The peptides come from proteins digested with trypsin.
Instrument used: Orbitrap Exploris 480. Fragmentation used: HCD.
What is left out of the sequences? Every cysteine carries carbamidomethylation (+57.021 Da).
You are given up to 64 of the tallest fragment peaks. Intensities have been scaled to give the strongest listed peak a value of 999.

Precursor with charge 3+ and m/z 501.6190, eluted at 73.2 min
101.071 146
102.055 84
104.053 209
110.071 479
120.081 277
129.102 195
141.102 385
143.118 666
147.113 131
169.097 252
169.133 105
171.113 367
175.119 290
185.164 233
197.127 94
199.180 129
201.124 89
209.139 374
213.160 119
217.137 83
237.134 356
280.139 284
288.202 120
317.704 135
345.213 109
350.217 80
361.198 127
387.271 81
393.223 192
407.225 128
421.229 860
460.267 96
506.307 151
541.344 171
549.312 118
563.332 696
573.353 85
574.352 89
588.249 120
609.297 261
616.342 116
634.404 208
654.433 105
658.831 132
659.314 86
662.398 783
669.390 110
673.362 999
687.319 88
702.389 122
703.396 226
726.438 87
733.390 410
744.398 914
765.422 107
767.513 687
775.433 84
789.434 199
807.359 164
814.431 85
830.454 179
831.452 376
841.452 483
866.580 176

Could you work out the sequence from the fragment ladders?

The precursor ion at m/z 501.6190 carries charge 3+, so its neutral mass is 1501.835 Da.

Take water plus a proton (19.018) as the start and read the y series from the C-terminus:
y1 175.119: +156.101 = R
y2 288.202: +113.083 = L/I
y3 387.271: +99.069 = V
y5 616.342: +229.071 = a gap (could be D + N, in either order)
y6 673.362: +57.020 = G
y7 744.398: +71.036 = A
y8 841.452: +97.054 = P
The whole peptide (MH+) lies 661.39 above the last y ion, matching an open gap

Starting from a proton (1.007), the b series reads from the N-terminus:
b? 280.139: +279.132 = an open gap
b? 393.223: +113.084 = L/I
b? 506.307: +113.084 = L/I
b? 563.332: +57.025 = G
b? 662.398: +99.066 = V

Reading, N- to C-terminus: <279.132>LLGVPAG<229.071>VLR (unresolved stretches are given as masses). Any L could be I.

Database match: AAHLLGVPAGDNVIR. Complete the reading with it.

AAH weighs 279.133, for the gap of 279.132.
DN weighs 229.070, for the gap of 229.071.
Peptide mass: 1501.837 Da (calculated).

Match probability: 99%
Assignments: 110.07 = imm H, 141.10 = int. PA-CO, 143.12 = int. LG-CO, 169.10 = int. PA, 169.13 = int. VP-CO, 171.11 = int. LG, 175.12 = y1, 185.16 = int. VI-CO, 197.13 = int. VP, 213.16 = int. VI, 280.14 = b3, 288.20 = y2, 387.27 = y3, 393.22 = b4, 421.23 = y8(2+), 506.31 = b5, 563.33 = b6, 616.34 = y5, 634.40 = a7, 662.40 = b7, 673.36 = y6, 744.40 = y7, 841.45 = y8
Likely interfering peptide: HVILPIVGR/2 at m/z 502.32, with 237.13 = b2, 350.22 = b3, 541.34 = y5, 654.43 = y6, 767.51 = y7, 866.58 = y8